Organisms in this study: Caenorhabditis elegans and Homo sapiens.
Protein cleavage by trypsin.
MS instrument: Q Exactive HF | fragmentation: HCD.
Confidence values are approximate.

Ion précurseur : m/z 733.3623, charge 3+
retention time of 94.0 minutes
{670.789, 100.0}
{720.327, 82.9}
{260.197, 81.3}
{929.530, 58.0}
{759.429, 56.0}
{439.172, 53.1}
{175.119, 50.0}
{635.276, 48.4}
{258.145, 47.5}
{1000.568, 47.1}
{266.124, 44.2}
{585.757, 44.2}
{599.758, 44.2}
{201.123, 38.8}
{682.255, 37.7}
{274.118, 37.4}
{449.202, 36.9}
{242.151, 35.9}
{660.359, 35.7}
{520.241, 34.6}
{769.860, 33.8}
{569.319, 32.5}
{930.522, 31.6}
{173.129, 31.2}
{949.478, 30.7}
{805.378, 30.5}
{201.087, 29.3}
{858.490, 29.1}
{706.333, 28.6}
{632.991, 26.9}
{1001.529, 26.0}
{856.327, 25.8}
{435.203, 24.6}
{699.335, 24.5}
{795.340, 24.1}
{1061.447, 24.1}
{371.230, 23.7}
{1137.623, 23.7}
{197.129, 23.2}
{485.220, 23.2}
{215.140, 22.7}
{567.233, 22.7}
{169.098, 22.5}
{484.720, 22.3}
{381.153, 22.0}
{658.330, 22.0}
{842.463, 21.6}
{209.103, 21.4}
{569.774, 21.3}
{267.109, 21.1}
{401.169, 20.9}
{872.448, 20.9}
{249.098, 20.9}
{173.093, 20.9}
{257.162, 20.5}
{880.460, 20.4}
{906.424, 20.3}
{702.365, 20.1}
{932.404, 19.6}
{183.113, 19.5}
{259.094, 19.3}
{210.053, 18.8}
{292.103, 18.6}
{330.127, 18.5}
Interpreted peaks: y2 (260.197) | y6 (660.359) | y7 (759.429) | y8 (858.490) | y9 (929.530) | y10 (1000.568) | y11 (1137.623) | y11^2 (569.319) | y13^2 (702.365) | y16^2 (880.460) | y17^3 (632.991) | b3 (439.172) | b4 (567.233) | b5 (682.255) | b6 (795.340) | b7 (932.404) | b8 (1061.447) | b9^2 (599.758) | b10^2 (635.276) | b11^2 (670.789) | b12^2 (720.327) | b13^2 (769.860) | b14^2 (805.378) | y3-H2O (371.230) | a2 (274.118) | internal-AE-CO (173.093) | internal-AE (201.087) | internal-HA (209.103) | internal-AAV (242.151) | internal-HE-H2O (249.098) | internal-EE (259.094) | internal-HQ (266.124) | internal-HE (267.109) | internal-AEE (330.127) | internal-HQD (381.153) | internal-AAEE (401.169)
Best match: DWHQDLHEHAAVVAAEEIK
Confidence in the match: 0.99
Alternatives: -
Elemental formula: C97H144N28O31
Precursor mass error: +4.5 ppm
Matched intensity: 63%
Bond coverage: 14 of 18
Source protein: SH3 domain-containing protein (CELE_F49E2.2, A6ZJ46)
Species: Caenorhabditis elegans
Neutral mass: 2197.065 Da